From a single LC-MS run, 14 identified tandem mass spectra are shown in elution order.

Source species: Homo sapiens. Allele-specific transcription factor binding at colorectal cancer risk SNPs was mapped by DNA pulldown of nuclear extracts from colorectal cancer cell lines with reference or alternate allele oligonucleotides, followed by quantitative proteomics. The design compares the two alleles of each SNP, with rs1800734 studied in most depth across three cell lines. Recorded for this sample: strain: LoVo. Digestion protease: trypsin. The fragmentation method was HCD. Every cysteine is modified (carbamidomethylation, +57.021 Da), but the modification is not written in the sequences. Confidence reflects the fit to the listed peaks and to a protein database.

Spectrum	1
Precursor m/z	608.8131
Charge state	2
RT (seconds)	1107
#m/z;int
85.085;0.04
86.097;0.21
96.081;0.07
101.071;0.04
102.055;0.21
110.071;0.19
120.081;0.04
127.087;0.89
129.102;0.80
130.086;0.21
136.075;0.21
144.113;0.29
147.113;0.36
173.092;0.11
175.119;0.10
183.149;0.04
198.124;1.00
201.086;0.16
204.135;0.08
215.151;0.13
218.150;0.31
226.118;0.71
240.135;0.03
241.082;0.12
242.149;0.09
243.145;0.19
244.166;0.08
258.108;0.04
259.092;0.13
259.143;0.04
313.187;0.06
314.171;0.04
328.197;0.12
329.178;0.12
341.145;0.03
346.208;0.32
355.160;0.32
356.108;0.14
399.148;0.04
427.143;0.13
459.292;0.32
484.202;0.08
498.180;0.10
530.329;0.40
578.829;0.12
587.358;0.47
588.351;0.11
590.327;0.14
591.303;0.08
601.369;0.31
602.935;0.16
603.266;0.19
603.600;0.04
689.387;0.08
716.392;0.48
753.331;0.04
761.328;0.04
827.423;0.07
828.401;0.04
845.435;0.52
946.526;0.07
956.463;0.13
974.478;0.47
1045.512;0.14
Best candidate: (carb)-KAEEDAALQAK 98%
Ion assignments: 147.113 (y1+), 218.150 (y2+), 346.208 (y3+), 459.292 (y4+), 530.329 (y5+), 601.369 (y6+), 716.392 (y7+), 845.435 (y8+), 974.478 (y9+), 1045.512 (y10+), 243.145 (b2+), 129.102 (y1-H2O+), 130.086 (y1-NH3+), 328.197 (y3-H2O+), 329.178 (y3-NH3+), 827.423 (y8-H2O+), 956.463 (y9-H2O+), 226.118 (b2-NH3+), 355.160 (b3-NH3+), 484.202 (b4-NH3+), 144.113 (a1+), 215.151 (a2+), 173.092 (internal AE-CO), 201.086 (internal AE), 241.082 (internal EE-H2O), 242.149 (internal LQ), 258.108 (internal DAA), 259.092 (internal EE), 313.187 (internal ALQ), 86.097 (imm L/I), 101.071 (imm Q), 102.055 (imm E)

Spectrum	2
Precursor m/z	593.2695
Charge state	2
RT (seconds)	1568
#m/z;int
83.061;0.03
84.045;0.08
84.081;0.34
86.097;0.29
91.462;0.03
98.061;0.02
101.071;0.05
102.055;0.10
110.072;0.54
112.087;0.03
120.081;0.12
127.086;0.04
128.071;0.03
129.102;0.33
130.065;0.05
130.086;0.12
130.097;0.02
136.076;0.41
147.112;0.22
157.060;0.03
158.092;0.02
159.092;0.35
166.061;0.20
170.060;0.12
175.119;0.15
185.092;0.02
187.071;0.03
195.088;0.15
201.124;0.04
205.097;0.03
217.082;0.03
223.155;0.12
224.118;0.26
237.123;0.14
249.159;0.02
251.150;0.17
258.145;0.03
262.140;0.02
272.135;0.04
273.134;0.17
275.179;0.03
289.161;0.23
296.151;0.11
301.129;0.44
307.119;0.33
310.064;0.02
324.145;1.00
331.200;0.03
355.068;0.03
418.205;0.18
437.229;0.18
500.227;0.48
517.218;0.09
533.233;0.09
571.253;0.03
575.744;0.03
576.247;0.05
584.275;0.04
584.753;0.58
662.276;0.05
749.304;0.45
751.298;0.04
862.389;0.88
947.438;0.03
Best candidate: WHLSEDENR 99%
Ion assignments: 175.119 (y1+), 289.161 (y2+), 418.205 (y3+), 533.233 (y4+), 662.276 (y5+), 749.304 (y6+), 862.389 (y7+), 500.227 (y8++), 324.145 (b2+), 437.229 (b3+), 158.092 (y1-NH3+), 272.135 (y2-NH3+), 296.151 (a2+), 584.753 (prec-NH3++), 201.124 (internal LS), 217.082 (internal SE), 223.155 (internal HL-CO), 251.150 (internal HL), 84.045 (imm E-H2O), 86.097 (imm L/I), 102.055 (imm E), 110.072 (imm H), 112.087 (imm R-NH3), 159.092 (imm W)

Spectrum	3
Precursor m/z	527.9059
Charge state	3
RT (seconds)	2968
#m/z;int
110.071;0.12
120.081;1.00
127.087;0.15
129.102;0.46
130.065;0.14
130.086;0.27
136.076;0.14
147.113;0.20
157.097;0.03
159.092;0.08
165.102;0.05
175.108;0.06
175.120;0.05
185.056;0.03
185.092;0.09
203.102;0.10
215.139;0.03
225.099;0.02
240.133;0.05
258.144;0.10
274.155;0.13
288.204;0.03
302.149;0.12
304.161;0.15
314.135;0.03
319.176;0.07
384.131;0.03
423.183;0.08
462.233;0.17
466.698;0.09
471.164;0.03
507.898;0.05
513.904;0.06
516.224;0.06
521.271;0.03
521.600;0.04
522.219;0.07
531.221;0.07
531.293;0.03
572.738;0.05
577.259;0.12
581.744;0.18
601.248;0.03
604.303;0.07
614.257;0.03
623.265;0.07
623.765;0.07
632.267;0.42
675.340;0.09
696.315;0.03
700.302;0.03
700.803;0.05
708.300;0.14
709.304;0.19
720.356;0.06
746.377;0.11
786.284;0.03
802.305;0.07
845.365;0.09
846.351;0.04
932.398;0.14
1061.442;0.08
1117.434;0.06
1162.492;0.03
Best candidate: (carb)-FKTTESHMDWEK 99%
Ion assignments: 147.113 (y1+), 462.233 (y3+), 577.259 (y4+), 708.300 (y5+), 845.365 (y6+), 423.183 (y6++), 932.398 (y7+), 466.698 (y7++), 1061.442 (y8+), 531.221 (y8++), 581.744 (y9++), 632.267 (y10++), 696.315 (y11++), 319.176 (b2+), 521.271 (b4+), 129.102 (y1-H2O+), 130.086 (y1-NH3+), 258.144 (y2-H2O+), 572.738 (y9-H2O++), 623.265 (y10-H2O++), 302.149 (b2-NH3+), 175.108 (internal TT-CO), 185.092 (internal TT-H2O), 203.102 (internal TT), 225.099 (internal SH), 384.131 (internal HMD), 471.164 (internal SHMD), 110.071 (imm H), 120.081 (imm F), 159.092 (imm W), 623.765 (y10-H2O++ iso1)

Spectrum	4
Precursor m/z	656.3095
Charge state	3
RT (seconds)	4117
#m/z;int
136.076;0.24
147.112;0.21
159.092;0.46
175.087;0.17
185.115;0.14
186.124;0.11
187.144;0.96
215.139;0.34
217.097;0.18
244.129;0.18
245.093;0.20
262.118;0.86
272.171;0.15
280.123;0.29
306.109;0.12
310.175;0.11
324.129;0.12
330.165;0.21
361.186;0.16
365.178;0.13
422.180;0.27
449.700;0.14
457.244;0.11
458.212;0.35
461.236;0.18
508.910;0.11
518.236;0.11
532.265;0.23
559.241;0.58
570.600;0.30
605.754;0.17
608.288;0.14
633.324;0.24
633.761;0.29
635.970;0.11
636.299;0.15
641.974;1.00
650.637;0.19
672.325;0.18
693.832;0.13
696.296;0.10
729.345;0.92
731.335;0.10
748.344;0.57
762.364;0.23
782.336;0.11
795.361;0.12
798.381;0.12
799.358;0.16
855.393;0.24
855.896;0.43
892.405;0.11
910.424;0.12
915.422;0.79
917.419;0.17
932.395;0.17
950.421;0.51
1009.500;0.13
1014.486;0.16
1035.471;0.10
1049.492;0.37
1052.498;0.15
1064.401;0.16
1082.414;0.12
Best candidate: (carb)-TLDAHEDKVWGLHCSR 99%
Ion assignments: 422.180 (y3+), 559.241 (y4+), 280.123 (y4++), 672.325 (y5+), 729.345 (y6+), 365.178 (y6++), 915.422 (y7+), 458.212 (y7++), 1014.486 (y8+), 693.832 (y11++), 762.364 (y12++), 855.393 (y14++), 570.600 (y14+++), 608.288 (y15+++), 1052.498 (b9+), 449.700 (y7-NH3++), 1035.471 (b9-NH3+), 518.236 (b9-NH3++), 650.637 (prec-NH3+++), 324.129 (internal DAH), 159.092 (imm W), 855.896 (y14++ iso1)

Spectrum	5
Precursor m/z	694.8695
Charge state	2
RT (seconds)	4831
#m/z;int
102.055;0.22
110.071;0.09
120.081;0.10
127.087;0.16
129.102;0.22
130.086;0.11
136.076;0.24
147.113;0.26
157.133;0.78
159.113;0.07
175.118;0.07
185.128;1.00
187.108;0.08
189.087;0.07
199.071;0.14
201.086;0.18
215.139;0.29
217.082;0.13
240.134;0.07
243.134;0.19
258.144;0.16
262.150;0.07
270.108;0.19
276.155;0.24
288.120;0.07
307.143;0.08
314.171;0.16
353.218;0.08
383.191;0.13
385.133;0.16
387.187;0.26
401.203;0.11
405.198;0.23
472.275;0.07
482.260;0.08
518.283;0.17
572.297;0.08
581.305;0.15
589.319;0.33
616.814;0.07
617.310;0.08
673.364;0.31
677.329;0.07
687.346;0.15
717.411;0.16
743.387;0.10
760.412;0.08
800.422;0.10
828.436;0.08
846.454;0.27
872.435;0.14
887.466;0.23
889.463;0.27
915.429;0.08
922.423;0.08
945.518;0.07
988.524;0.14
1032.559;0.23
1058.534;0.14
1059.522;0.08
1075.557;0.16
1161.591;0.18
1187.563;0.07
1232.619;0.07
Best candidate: (carb)-LAESVEKAIEEK 85% / LAESVEK(carb)AIEEK 15%
Ion assignments under the best match: 147.113 (y1+), 276.155 (y2+), 405.198 (y3+), 518.283 (y4+), 589.319 (y5+), 717.411 (y6+), 846.454 (y7+), 945.518 (y8+), 1032.559 (y9+), 1161.591 (y10+), 581.305 (y10++), 1232.619 (y11+), 616.814 (y11++), 800.422 (b7+), 130.086 (y1-NH3+), 258.144 (y2-H2O+), 387.187 (y3-H2O+), 572.297 (y5-NH3+), 828.436 (y7-H2O+), 129.102 (a1+), 270.108 (internal AES-H2O), 288.120 (internal AES), 314.171 (internal AIE), 102.055 (imm E), 617.310 (y11++ iso1)

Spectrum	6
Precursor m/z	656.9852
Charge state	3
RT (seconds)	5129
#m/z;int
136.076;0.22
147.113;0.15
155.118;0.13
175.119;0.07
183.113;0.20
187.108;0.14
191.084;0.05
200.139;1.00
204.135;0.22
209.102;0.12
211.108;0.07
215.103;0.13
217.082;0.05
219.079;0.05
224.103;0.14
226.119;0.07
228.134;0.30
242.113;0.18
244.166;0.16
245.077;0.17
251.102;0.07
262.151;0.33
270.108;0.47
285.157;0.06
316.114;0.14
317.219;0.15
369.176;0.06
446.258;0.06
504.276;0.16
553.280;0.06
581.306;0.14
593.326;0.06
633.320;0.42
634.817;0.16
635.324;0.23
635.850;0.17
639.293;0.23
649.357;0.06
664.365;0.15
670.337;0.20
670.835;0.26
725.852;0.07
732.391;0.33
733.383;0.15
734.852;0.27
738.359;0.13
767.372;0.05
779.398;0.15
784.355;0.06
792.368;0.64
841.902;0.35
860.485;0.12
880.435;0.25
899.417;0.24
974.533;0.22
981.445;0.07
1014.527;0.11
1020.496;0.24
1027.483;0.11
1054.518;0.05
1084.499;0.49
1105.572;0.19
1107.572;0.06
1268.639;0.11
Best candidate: (carb)-KDVDEAYMNKVELESR 99%
Ion assignments: 175.119 (y1+), 262.151 (y2+), 504.276 (y4+), 633.320 (y5+), 732.391 (y6+), 860.485 (y7+), 974.533 (y8+), 1105.572 (y9+), 553.280 (y9++), 1268.639 (y10+), 634.817 (y10++), 670.337 (y11++), 734.852 (y12++), 792.368 (y13++), 841.902 (y14++), 899.417 (y15++), 725.852 (y12-H2O++), 270.108 (b2-NH3+), 369.176 (b3-NH3+), 242.113 (b4-H2O++), 187.108 (internal DV-CO), 215.103 (internal DV), 217.082 (internal ES), 245.077 (internal DE), 316.114 (internal DEA), 136.076 (imm Y), 635.324 (y10++ iso1), 670.835 (y11++ iso1)

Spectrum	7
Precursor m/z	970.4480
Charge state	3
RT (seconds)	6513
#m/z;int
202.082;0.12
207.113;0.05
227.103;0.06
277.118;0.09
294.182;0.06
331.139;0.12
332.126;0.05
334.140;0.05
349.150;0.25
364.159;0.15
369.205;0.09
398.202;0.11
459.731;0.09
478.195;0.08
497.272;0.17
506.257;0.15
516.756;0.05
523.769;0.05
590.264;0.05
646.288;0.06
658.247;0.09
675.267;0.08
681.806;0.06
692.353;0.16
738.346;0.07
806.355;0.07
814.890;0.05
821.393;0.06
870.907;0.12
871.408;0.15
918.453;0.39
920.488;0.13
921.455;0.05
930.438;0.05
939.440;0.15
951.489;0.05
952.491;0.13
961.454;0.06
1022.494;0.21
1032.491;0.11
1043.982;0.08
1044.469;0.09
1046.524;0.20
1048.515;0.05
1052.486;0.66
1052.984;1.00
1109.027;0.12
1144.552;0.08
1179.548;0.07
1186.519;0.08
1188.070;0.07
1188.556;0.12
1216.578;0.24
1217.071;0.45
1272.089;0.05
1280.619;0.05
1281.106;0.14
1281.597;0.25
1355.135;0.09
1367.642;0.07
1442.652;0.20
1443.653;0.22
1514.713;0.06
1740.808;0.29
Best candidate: NSFEGSAIPEHPEFSTFNPESVHGHR 99%
Ion assignments: 369.205 (y3+), 506.257 (y4+), 692.353 (y6+), 821.393 (y7+), 918.453 (y8+), 459.731 (y8++), 1032.491 (y9+), 516.756 (y9++), 1179.548 (y10+), 1280.619 (y11+), 1367.642 (y12+), 1514.713 (y13+), 1740.808 (y15+), 870.907 (y15++), 939.440 (y16++), 1052.486 (y18++), 1109.027 (y19++), 1144.552 (y20++), 1188.070 (y21++), 1216.578 (y22++), 1281.106 (y23++), 202.082 (b2+), 349.150 (b3+), 478.195 (b4+), 806.355 (b8+), 930.438 (y16-H2O++), 1043.982 (y18-NH3++), 1272.089 (y23-H2O++), 331.139 (b3-H2O+), 332.126 (b3-NH3+), 675.267 (b7-H2O+), 227.103 (internal PE), 277.118 (internal FE), 334.140 (internal FEG), 364.159 (internal PEH), 871.408 (y15++ iso1), 1052.984 (y18++ iso1), 1217.071 (y22++ iso1), 1281.597 (y23++ iso1)

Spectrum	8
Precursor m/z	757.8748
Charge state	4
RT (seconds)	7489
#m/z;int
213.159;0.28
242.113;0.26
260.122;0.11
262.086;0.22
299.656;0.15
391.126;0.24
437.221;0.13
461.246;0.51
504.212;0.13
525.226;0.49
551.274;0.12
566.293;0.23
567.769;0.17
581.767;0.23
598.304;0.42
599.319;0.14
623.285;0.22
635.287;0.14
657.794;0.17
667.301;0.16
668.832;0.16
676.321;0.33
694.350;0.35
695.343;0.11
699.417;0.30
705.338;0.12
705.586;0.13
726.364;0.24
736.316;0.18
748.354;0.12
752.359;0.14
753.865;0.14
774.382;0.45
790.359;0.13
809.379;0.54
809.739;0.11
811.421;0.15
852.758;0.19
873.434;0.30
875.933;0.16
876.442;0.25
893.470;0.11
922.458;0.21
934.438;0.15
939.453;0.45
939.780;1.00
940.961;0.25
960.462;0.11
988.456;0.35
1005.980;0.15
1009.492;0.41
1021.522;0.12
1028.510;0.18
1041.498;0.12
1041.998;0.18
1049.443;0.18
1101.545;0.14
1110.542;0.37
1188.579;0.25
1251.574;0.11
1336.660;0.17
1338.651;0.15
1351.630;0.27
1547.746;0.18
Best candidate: VITCEIAWHNKEPVYSLDFQHGTAGR 90%
Ion assignments: 461.246 (y5+), 598.304 (y6+), 299.656 (y6++), 726.364 (y7+), 873.434 (y8+), 437.221 (y8++), 988.456 (y9+), 1101.545 (y10+), 551.274 (y10++), 1188.579 (y11+), 1351.630 (y12+), 676.321 (y12++), 1547.746 (y14+), 774.382 (y14++), 1028.510 (y18++), 939.453 (y24+++), 213.159 (b2+), 1110.542 (b9+), 391.126 (internal TCE), 504.212 (internal ITCE), 939.780 (y24+++ iso1)

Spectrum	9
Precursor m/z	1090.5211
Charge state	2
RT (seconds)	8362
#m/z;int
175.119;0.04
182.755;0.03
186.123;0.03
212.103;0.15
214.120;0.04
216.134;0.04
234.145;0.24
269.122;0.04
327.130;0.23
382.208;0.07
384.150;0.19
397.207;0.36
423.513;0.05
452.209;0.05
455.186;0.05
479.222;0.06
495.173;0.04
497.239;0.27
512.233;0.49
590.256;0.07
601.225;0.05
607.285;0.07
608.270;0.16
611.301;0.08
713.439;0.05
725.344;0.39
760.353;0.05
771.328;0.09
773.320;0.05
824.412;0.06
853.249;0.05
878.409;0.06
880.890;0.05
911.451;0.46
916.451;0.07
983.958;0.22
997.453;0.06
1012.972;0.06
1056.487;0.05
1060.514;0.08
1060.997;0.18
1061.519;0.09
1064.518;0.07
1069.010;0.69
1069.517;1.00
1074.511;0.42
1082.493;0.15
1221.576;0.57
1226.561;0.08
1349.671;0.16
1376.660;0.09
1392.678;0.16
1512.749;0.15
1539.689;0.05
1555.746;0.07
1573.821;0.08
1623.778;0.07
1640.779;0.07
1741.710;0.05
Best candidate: (carb)-LGPNDQYKFYSVNVDYSK 90% / LGPNDQYK(carb)FYSVNVDYSK 5%
Ion assignments under the best match: 234.145 (y2+), 397.207 (y3+), 512.233 (y4+), 611.301 (y5+), 725.344 (y6+), 824.412 (y7+), 911.451 (y8+), 1074.511 (y9+), 1221.576 (y10+), 1349.671 (y11+), 1640.779 (y13+), 878.409 (y14++), 983.958 (y16++), 214.120 (b2+), 216.134 (y2-H2O+), 1056.487 (y9-H2O+), 1623.778 (y13-NH3+), 186.123 (a2+), 212.103 (internal PN), 269.122 (internal GPN), 327.130 (internal PND), 384.150 (internal GPND), 455.186 (internal PNDQ), 497.239 (internal FYSV)

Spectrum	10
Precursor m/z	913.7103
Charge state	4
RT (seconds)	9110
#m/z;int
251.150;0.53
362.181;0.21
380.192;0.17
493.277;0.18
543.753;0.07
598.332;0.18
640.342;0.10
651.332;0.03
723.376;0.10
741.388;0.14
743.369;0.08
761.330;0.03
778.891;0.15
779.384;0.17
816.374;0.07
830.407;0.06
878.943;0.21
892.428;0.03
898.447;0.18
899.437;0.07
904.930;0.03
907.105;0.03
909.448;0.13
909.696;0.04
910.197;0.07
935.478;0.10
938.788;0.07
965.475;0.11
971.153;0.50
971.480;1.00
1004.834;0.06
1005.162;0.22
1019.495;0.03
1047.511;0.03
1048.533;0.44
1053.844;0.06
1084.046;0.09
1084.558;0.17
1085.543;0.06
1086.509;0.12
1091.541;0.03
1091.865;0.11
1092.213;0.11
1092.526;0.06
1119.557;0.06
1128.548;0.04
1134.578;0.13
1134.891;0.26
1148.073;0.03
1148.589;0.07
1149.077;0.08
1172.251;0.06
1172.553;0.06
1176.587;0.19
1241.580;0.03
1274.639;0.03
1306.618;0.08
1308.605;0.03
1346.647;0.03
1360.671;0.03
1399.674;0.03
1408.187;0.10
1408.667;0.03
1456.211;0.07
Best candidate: HLEIFTPPGGGGHGGAAPELPPAQPRPDAGGDFYLR 90%
Ion assignments: 598.332 (y4+), 898.447 (y8+), 830.407 (y15++), 878.943 (y16++), 935.478 (y17++), 1048.533 (y19++), 1084.046 (y20++), 1119.557 (y21++), 1148.073 (y22++), 1176.587 (y23++), 938.788 (y29+++), 1456.211 (y30++), 971.153 (y30+++), 1004.834 (y31+++), 1053.844 (y32+++), 1091.541 (y33+++), 1134.578 (y34+++), 1172.251 (y35+++), 251.150 (b2+), 380.192 (b3+), 493.277 (b4+), 640.342 (b5+), 741.388 (b6+), 743.369 (b16++), 778.891 (b17++), 1092.526 (y10-H2O+), 1346.647 (y12-NH3+), 362.181 (b3-H2O+), 723.376 (b6-H2O+), 909.448 (prec-NH3++++), 909.696 (prec-NH3++++ iso1), 971.480 (y30+++ iso1)

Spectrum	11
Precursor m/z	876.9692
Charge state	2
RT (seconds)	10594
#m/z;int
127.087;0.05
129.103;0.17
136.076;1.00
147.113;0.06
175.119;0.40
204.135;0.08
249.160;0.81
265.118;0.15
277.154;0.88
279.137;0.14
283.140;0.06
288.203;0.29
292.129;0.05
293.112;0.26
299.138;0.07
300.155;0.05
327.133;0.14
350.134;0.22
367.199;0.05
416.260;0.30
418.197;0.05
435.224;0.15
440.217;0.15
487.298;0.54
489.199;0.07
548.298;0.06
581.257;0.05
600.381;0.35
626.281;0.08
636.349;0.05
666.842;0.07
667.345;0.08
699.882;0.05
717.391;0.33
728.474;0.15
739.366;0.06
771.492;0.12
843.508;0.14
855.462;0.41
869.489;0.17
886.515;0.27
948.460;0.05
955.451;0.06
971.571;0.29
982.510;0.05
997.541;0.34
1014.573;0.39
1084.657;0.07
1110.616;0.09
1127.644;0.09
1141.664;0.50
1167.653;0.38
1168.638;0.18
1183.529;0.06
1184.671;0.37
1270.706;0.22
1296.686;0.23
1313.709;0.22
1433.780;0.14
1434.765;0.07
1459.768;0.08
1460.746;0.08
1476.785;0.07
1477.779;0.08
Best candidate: LYYEGLQDK(carb)LAQIR 99%
Ion assignments: 175.119 (y1+), 288.203 (y2+), 416.260 (y3+), 487.298 (y4+), 600.381 (y5+), 771.492 (y6+), 886.515 (y7+), 1014.573 (y8+), 1127.644 (y9+), 1184.671 (y10+), 1313.709 (y11+), 1476.785 (y12+), 277.154 (b2+), 440.217 (b3+), 626.281 (b5+), 739.366 (b6+), 869.489 (y7-NH3+), 997.541 (y8-NH3+), 1110.616 (y9-NH3+), 1167.653 (y10-NH3+), 1296.686 (y11-NH3+), 1459.768 (y12-NH3+), 249.160 (a2+), 265.118 (internal YE-CO), 293.112 (internal YE), 299.138 (internal YY-CO), 300.155 (internal EGL), 327.133 (internal YY), 350.134 (internal YEG), 136.076 (imm Y), 1477.779 (y12+ iso1)

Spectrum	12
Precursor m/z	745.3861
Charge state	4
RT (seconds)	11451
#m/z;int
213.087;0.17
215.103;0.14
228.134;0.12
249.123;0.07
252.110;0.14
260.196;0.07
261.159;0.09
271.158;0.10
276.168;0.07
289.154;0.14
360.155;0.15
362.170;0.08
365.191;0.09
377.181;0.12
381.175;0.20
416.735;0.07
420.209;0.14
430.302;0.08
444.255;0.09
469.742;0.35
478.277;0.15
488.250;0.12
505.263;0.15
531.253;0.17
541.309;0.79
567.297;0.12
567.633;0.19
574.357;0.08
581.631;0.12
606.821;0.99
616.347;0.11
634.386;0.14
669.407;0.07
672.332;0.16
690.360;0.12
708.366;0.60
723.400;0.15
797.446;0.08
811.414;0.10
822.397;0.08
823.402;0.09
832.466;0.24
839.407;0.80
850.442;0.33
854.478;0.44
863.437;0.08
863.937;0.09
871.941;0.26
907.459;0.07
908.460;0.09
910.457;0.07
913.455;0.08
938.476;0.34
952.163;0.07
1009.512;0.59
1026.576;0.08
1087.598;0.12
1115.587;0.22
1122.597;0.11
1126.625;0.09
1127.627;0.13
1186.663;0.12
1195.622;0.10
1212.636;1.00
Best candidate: HNLITEMVALNPDFK(carb)PPADYKPPATR 99%
Ion assignments: 276.168 (y2+), 444.255 (y4+), 541.309 (y5+), 271.158 (y5++), 669.407 (y6+), 832.466 (y7+), 416.735 (y7++), 1115.587 (y10+), 1212.636 (y11+), 606.821 (y11++), 871.941 (y15++), 581.631 (y15+++), 252.110 (b2+), 365.191 (b3+), 478.277 (b4+), 708.366 (b6+), 839.407 (b7+), 420.209 (b7++), 938.476 (b8+), 469.742 (b8++), 1009.512 (b9+), 505.263 (b9++), 1122.597 (b10+), 1195.622 (y11-NH3+), 863.437 (y15-NH3++), 690.360 (b6-H2O+), 811.414 (a7+), 213.087 (internal PD), 228.134 (internal NL), 360.155 (internal EMV), 381.175 (internal PPAD), 531.253 (internal PDFK(carb)), 672.332 (internal PPADYK), 863.937 (y15-NH3++ iso1)

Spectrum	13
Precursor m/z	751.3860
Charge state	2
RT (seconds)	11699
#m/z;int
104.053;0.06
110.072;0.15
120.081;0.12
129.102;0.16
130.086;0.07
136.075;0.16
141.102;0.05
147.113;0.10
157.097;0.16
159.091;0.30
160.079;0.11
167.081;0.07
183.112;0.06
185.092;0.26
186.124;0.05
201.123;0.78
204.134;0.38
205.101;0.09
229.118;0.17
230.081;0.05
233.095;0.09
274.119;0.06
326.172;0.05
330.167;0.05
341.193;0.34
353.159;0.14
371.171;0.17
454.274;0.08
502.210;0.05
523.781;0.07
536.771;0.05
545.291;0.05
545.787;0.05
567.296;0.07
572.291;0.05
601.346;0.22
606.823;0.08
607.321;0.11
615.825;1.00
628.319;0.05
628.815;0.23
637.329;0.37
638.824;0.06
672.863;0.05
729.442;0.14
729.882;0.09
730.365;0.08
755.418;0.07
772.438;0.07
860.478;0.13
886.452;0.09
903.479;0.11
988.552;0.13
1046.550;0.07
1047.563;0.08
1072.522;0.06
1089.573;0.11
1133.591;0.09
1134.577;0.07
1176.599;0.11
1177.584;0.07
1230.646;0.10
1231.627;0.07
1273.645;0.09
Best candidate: (carb)-DLPSWMKFLHGK 99%
Ion assignments: 147.113 (y1+), 204.134 (y2+), 341.193 (y3+), 454.274 (y4+), 601.346 (y5+), 729.442 (y6+), 860.478 (y7+), 1046.550 (y8+), 523.781 (y8++), 1133.591 (y9+), 567.296 (y9++), 1230.646 (y10+), 615.825 (y10++), 129.102 (y1-H2O+), 130.086 (y1-NH3+), 186.124 (y2-H2O+), 606.823 (y10-H2O++), 607.321 (y10-NH3++), 572.291 (b9-H2O++), 157.097 (internal PS-CO), 167.081 (internal PS-H2O), 185.092 (internal PS), 274.119 (internal SW), 353.159 (internal PSW-H2O), 371.171 (internal PSW), 502.210 (internal PSWM), 104.053 (imm M), 110.072 (imm H), 120.081 (imm F), 159.091 (imm W)

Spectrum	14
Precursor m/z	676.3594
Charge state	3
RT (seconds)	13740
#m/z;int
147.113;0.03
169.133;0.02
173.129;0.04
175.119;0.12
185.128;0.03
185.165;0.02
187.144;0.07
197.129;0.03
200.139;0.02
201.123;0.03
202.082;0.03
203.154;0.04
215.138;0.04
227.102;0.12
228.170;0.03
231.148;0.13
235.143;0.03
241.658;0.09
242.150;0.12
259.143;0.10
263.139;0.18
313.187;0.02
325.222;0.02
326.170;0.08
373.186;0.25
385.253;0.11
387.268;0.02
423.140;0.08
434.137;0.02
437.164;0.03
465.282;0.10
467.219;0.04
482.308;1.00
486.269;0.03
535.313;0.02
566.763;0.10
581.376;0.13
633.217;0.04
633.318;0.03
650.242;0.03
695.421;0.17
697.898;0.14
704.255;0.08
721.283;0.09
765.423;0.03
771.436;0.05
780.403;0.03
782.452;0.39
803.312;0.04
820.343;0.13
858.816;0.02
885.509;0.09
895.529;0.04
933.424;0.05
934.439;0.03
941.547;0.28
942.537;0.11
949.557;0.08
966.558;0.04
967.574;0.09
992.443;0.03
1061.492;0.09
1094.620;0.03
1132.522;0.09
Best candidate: AN(deam)DYANAVLQALSNVPPLR 85% / ANDYAN(deam)AVLQALSNVPPLR 15%
Ion assignments under the best match: 175.119 (y1+), 385.253 (y3+), 482.308 (y4+), 241.658 (y4++), 581.376 (y5+), 695.421 (y6+), 782.452 (y7+), 895.529 (y8+), 966.558 (y9+), 1094.620 (y10+), 650.242 (b6+), 721.283 (b7+), 820.343 (b8+), 933.424 (b9+), 1061.492 (b10+), 1132.522 (b11+), 465.282 (y4-NH3+), 765.423 (y7-NH3+), 949.557 (y9-NH3+), 633.217 (b6-NH3+), 704.255 (b7-NH3+), 803.312 (b8-NH3+), 169.133 (internal VP-CO), 173.129 (internal LS-CO), 185.128 (internal AL), 197.129 (internal VP), 201.123 (internal LS), 202.082 (internal SN), 242.150 (internal LQ), 313.187 (internal LQA)